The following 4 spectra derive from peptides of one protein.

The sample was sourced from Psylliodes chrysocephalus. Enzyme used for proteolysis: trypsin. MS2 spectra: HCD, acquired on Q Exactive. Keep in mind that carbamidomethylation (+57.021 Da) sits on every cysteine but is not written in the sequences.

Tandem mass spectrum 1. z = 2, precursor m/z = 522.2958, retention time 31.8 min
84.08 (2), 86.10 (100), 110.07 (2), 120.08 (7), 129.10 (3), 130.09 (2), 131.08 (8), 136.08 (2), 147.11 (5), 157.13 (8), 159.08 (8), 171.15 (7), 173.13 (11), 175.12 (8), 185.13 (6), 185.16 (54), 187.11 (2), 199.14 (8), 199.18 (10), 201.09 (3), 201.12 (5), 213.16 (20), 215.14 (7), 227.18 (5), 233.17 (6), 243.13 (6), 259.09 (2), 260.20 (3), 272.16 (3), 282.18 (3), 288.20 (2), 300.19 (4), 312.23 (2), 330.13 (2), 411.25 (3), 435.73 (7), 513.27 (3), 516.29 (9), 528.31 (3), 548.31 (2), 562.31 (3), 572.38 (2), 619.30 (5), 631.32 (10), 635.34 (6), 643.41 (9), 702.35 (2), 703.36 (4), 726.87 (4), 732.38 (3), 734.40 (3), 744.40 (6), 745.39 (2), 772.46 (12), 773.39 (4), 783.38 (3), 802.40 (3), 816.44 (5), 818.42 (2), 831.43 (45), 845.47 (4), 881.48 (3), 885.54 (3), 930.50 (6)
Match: IVSLDNLNR (99%)
Fragment ions: 175.12 y1 | 516.29 y4 | 631.32 y5 | 744.40 y6 | 831.43 y7 | 930.50 y8 | 213.16 b2 | 300.19 b3 | 282.18 b3-H2O | 185.16 a2 | 173.13 int(SL-CO) | 187.11 int(VS) | 201.12 int(SL) | 86.10 imm. L/I

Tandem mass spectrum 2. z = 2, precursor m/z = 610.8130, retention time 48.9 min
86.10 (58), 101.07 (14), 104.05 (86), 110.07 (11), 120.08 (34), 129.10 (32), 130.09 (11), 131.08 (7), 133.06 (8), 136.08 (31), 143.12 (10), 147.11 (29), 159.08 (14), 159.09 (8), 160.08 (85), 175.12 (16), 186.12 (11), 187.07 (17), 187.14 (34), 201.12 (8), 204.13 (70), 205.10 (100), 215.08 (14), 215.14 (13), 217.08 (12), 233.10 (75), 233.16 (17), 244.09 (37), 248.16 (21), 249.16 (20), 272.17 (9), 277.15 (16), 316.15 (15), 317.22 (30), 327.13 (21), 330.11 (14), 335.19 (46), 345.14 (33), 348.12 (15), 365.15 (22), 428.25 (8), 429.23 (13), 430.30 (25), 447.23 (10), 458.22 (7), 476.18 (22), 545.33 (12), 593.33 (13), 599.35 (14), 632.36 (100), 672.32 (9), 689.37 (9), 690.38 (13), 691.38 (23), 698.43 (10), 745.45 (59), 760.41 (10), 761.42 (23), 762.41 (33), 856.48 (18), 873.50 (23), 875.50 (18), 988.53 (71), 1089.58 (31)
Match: MTDQISDLLGK (99%)
Fragment ions: 147.11 y1 | 204.13 y2 | 317.22 y3 | 430.30 y4 | 545.33 y5 | 632.36 y6 | 745.45 y7 | 873.50 y8 | 988.53 y9 | 1089.58 y10 | 233.10 b2 | 348.12 b3 | 476.18 b4 | 129.10 y1-H2O | 130.09 y1-NH3 | 186.12 y2-H2O | 856.48 y8-NH3 | 428.25 y8-H2O^2 | 215.08 b2-H2O | 330.11 b3-H2O | 205.10 a2 | 201.12 int(IS) | 217.08 int(TD) | 244.09 int(DQ) | 316.15 int(ISD) | 327.13 int(TDQ-H2O) | 345.14 int(TDQ) | 429.23 int(ISDL) | 458.22 int(TDQI) | 86.10 imm. L/I | 101.07 imm. Q | 104.05 imm. M

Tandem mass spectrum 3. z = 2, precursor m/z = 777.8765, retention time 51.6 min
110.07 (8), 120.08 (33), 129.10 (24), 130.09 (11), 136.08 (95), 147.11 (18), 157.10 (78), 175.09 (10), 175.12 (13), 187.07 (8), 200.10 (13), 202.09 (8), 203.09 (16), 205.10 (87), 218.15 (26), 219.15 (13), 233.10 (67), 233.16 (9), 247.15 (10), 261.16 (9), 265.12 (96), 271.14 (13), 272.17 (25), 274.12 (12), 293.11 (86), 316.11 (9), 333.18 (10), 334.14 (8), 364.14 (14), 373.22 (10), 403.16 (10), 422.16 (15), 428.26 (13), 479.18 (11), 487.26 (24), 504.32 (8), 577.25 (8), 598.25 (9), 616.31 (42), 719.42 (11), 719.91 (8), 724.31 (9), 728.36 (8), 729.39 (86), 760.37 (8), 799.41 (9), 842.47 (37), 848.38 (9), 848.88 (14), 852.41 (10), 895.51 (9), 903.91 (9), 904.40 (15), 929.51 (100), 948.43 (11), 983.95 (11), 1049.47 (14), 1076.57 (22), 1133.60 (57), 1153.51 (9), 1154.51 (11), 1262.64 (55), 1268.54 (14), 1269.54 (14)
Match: YEEGFSILENTPR (99%)
Fragment ions: 175.12 y1 | 272.17 y2 | 373.22 y3 | 487.26 y4 | 616.31 y5 | 729.39 y6 | 842.47 y7 | 929.51 y8 | 1076.57 y9 | 1133.60 y10 | 1262.64 y11 | 293.11 b2 | 422.16 b3 | 479.18 b4 | 265.12 a2 | 187.07 int(EG) | 316.11 int(EEG) | 120.08 imm. F | 136.08 imm. Y

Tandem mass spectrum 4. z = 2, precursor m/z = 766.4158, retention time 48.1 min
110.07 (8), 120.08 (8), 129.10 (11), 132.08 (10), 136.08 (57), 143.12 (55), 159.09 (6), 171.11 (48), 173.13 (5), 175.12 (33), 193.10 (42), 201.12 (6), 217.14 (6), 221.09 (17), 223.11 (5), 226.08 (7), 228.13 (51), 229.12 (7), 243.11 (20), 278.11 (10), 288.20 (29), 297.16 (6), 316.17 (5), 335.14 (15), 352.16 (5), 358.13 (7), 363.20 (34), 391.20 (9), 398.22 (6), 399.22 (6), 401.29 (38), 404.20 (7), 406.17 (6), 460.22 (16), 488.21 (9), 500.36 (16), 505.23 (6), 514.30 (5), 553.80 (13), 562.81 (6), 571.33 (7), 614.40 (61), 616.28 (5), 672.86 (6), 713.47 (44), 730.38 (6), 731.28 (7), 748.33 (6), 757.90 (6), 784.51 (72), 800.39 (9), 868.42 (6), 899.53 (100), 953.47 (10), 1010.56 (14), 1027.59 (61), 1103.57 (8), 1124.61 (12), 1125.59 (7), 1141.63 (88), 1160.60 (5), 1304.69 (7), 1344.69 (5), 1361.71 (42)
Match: AVGYNQDAVNVILR (99%)
Fragment ions: 175.12 y1 | 288.20 y2 | 401.29 y3 | 500.36 y4 | 614.40 y5 | 713.47 y6 | 784.51 y7 | 899.53 y8 | 1027.59 y9 | 514.30 y9^2 | 1141.63 y10 | 1304.69 y11 | 1361.71 y12 | 171.11 b2 | 228.13 b3 | 391.20 b4 | 748.33 b7 | 1010.56 y9-NH3 | 1124.61 y10-NH3 | 562.81 y10-NH3^2 | 1344.69 y12-NH3 | 672.86 y12-NH3^2 | 488.21 b5-NH3 | 616.28 b6-NH3 | 143.12 a2 | 363.20 a4 | 757.90 parent-NH3^2 | 193.10 int(GY-CO) | 221.09 int(GY) | 243.11 int(NQ) | 278.11 int(YN) | 335.14 int(GYN) | 358.13 int(NQD) | 406.17 int(YNQ) | 136.08 imm. Y

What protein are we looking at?
PROP1-like PPR domain-containing protein (PSYICH_LOCUS3063, A0A9P0CKM2).

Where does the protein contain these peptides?
AVGYNQDAVNVILR (309-322), MTDQISDLLGK (621-631), YEEGFSILENTPR (764-776), IVSLDNLNR (1303-1311).

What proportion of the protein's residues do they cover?
Sequence coverage is 3% (47 of 1349 residues).